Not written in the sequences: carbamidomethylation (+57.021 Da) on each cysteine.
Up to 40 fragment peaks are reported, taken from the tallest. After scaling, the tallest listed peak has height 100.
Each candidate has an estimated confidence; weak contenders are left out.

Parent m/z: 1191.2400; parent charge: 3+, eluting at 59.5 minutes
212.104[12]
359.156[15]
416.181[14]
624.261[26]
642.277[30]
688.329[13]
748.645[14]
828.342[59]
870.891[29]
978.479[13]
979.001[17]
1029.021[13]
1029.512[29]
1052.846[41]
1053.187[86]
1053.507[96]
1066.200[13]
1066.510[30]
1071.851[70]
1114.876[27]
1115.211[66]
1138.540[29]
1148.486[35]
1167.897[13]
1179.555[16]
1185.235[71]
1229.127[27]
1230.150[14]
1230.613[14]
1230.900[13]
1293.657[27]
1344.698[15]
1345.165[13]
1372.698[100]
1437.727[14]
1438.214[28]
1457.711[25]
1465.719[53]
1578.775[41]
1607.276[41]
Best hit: ASAEGPEGEGTESTVITGVDIVMNHHLQETSFTK
Estimated confidence: 0.60
Other contenders: something unlisted [0.40]
Peaks accounted for: y17²⁺ 978.48; y18²⁺ +T 1029.02; y22²⁺ 1229.13; y23²⁺ +E 1293.66; y25²⁺ +GT 1372.70; y27²⁺ +GE 1465.72; y29²⁺ +PE 1578.78; y30²⁺ +G 1607.28; y31³⁺ +E 1114.88; b4 359.16; b5 +G 416.18; b7 +PE 642.28; b9 +GE 828.34; b3-H2O 212.10; b7-H2O 624.26; p-H2O³⁺ 1185.24; y31³⁺ M+1 1115.21

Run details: The analysed material came from Homo sapiens. Ions fragmented via HCD.